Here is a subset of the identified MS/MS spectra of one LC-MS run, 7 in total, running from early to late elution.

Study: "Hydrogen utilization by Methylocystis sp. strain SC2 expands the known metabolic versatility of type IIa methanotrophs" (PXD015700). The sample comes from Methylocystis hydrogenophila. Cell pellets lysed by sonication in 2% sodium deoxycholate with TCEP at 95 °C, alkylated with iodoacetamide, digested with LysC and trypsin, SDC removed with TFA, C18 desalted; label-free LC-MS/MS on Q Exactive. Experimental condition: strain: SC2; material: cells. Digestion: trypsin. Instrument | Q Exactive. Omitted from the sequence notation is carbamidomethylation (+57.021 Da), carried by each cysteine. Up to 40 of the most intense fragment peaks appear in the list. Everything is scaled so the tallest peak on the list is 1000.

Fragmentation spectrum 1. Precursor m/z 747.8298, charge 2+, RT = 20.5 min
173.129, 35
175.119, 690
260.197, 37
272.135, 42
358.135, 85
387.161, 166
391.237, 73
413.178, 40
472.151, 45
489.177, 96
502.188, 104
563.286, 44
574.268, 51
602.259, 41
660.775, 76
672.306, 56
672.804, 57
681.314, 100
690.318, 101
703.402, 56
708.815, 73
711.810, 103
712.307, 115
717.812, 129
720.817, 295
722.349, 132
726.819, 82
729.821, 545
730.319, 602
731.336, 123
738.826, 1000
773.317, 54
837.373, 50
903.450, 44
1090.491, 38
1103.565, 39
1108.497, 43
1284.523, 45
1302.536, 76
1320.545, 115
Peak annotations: 175.12 y1 +R, 722.35 y6, 837.37 y7 +D, 1108.50 y9 +DR, 690.32 y11++ +RD, 272.14 b2 +DR, 387.16 b3 +D, 502.19 b4 +D, 773.32 b6 +RD, 1320.55 b11, 660.78 b11++, 1090.49 y9-H2O, 681.31 y11-H2O++, 1302.54 b11-H2O, 738.83 precursor-H2O++
Top hit: DRDDRDGEFVDR
Match confidence: very strong
Explained intensity: 49% | Neutral mass: 1493.645 Da

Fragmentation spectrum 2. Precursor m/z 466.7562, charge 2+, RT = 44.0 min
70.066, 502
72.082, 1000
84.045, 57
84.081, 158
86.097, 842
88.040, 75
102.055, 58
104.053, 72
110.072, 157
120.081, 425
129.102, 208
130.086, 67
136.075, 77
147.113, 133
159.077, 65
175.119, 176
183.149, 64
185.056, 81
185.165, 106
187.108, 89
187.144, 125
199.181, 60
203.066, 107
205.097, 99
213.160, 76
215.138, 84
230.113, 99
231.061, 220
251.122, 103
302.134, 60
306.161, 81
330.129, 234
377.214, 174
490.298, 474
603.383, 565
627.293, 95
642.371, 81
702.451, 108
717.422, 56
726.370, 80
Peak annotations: 175.12 y1 +R, 377.21 y3 +TT, 490.30 y4 +L, 603.38 y5 +L, 702.45 y6 +V, 231.06 b2 +DD, 330.13 b3 +V, 88.04 a1, 203.07 a2, 302.13 a3, 185.17 internal VL-CO, 187.14 internal LT-CO, 213.16 internal VL, 215.14 internal LT, 72.08 immonium V, 86.10 immonium L/I
Top hit: DDVLLTTR
Match confidence: very strong
Explained intensity: 60% | Neutral mass: 931.498 Da

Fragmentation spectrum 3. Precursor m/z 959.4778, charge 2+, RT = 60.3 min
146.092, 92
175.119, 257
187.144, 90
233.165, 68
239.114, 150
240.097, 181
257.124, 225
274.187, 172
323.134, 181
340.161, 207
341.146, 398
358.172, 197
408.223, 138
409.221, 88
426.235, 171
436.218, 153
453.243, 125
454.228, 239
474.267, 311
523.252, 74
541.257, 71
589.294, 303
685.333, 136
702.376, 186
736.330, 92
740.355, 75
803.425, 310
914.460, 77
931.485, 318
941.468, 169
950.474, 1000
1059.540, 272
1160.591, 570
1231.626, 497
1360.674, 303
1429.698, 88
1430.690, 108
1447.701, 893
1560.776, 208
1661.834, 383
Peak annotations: 175.12 y1 +R, 274.19 y2 +V, 474.27 y4 +AE, 589.29 y5 +D, 702.38 y6 +I, 803.43 y7 +T, 931.49 y8 +Q, 1059.54 y9 +Q, 1160.59 y10 +T, 1231.63 y11 +A, 1360.67 y12 +E, 1447.70 y13 +S, 1560.78 y14 +I, 1661.83 y15 +T, 257.12 b2 +QQ, 358.17 b3 +T, 914.46 y8-NH3, 1429.70 y13-H2O, 239.11 b2-H2O, 240.10 b2-NH3, 340.16 b3-H2O, 341.15 b3-NH3, 453.24 b4-H2O, 454.23 b4-NH3, 541.26 b5-NH3, 740.36 b7-H2O, 950.47 precursor-H2O++, 1430.69 y13-H2O isotope
Top hit: QQTISEATQQTIDAEVR
Match confidence: very strong
Explained intensity: 85% | Neutral mass: 1916.941 Da

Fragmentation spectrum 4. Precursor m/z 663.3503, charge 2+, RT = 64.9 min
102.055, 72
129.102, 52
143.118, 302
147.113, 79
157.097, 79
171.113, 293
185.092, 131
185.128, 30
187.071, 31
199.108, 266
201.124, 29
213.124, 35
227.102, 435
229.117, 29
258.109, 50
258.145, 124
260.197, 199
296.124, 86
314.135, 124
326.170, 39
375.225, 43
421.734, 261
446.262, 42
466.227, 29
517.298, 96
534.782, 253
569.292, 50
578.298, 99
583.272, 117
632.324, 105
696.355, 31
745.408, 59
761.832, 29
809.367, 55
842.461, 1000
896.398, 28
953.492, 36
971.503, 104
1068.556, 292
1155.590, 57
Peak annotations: 147.11 y1 +K, 260.20 y2 +L, 375.23 y3 +D, 446.26 y4 +A, 517.30 y5 +A, 632.32 y6 +D, 745.41 y7 +L, 842.46 y8 +P, 421.73 y8++, 971.50 y9 +E, 1068.56 y10 +P, 534.78 y10++, 1155.59 y11 +S, 578.30 y11++, 171.11 b2 +GL, 258.15 b3 +S, 129.10 y1-H2O, 953.49 y9-H2O, 569.29 y11-H2O++, 466.23 b5-H2O, 143.12 a2, 157.10 internal SP-CO, 185.09 internal SP, 187.07 internal DA, 199.11 internal PE-CO, 201.12 internal LS, 227.10 internal PE, 229.12 internal LD, 258.11 internal DAA, 296.12 internal SPE-H2O, 314.14 internal SPE, 326.17 internal PLD, 583.27 internal PLDAAD, 102.06 immonium E
Top hit: GLSPEPLDAADLK
Match confidence: very strong
Explained intensity: 96% | Neutral mass: 1324.686 Da

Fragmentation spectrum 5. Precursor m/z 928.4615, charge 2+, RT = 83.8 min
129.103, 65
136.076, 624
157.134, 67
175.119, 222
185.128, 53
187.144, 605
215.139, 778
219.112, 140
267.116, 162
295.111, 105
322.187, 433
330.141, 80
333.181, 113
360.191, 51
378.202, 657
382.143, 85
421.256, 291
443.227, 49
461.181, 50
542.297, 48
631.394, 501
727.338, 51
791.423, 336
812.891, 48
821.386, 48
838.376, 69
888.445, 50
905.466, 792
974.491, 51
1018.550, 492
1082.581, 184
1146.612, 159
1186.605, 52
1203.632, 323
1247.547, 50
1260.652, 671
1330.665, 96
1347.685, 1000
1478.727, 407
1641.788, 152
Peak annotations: 175.12 y1 +R, 322.19 y2 +F, 421.26 y3 +V, 631.39 y5 +PI, 791.42 y6 +C, 905.47 y7 +N, 1018.55 y8 +I, 1146.61 y9 +Q, 1203.63 y10 +G, 1260.65 y11 +G, 1347.69 y12 +S, 1478.73 y13 +M, 1641.79 y14 +Y, 215.14 b2 +TL, 378.20 b3 +Y, 838.38 b8, 888.45 y7-NH3, 1186.61 y10-NH3, 1330.67 y12-NH3, 812.89 y14-NH3++, 360.19 b3-H2O, 187.14 a2, 267.12 internal YM-CO, 295.11 internal YM, 330.14 internal SGGQ, 382.14 internal YMS, 136.08 immonium Y
Top hit: TLYMSGGQINCPIVFR
Match confidence: very strong
Explained intensity: 91% | Neutral mass: 1854.908 Da

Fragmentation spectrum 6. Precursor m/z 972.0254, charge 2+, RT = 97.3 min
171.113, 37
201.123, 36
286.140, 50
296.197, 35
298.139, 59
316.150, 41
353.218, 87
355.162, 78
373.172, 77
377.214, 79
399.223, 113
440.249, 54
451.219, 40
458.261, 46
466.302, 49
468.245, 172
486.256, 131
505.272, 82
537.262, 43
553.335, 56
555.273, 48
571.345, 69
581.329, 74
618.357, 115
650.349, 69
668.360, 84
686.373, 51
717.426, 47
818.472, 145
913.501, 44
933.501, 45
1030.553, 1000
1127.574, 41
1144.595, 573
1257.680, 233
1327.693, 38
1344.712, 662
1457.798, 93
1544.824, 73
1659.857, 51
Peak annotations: 377.21 y3 +TTR, 505.27 y4 +Q, 618.36 y5 +L, 717.43 y6 +V, 818.47 y7 +T, 933.50 y8 +D, 1030.55 y9 +P, 1144.60 y10 +N, 1257.68 y11 +L, 1344.71 y12 +S, 1457.80 y13 +I, 1544.82 y14 +S, 1659.86 y15 +D, 171.11 b2 +LG, 399.22 b4 +ID, 486.26 b5 +S, 686.37 b7 +IS, 913.50 b9 +LN, 1127.57 y10-NH3, 1327.69 y12-NH3, 468.25 b5-H2O, 581.33 b6-H2O, 668.36 b7-H2O, 458.26 a5, 201.12 internal SI, 286.14 internal GID, 298.14 internal IDS-H2O, 316.15 internal IDS, 373.17 internal GIDS
Top hit: LGIDSISLNPDTVLQTTR
Match confidence: very strong
Explained intensity: 87% | Neutral mass: 1942.036 Da

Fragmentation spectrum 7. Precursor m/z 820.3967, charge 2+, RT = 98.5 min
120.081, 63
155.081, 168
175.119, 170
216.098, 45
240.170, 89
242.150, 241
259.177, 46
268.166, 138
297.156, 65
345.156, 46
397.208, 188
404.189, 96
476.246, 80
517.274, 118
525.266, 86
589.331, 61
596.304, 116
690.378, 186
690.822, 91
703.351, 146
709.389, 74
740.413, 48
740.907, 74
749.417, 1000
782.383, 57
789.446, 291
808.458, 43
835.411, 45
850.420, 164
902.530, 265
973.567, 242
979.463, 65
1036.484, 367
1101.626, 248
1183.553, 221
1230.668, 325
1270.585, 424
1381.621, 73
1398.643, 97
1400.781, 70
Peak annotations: 175.12 y1 +R, 404.19 y3 +ND, 517.27 y4 +L, 703.35 y5 +W, 850.42 y6 +F, 979.46 y7 +E, 1036.48 y8 +G, 1183.55 y9 +F, 1270.59 y10 +S, 1398.64 y11 +Q, 242.15 b3 +GAL, 1381.62 y11-NH3, 690.82 y11-H2O++, 120.08 immonium F
Top hit: GALQSFGEFWLNDR
Match confidence: very strong
Explained intensity: 36% | Neutral mass: 1638.779 Da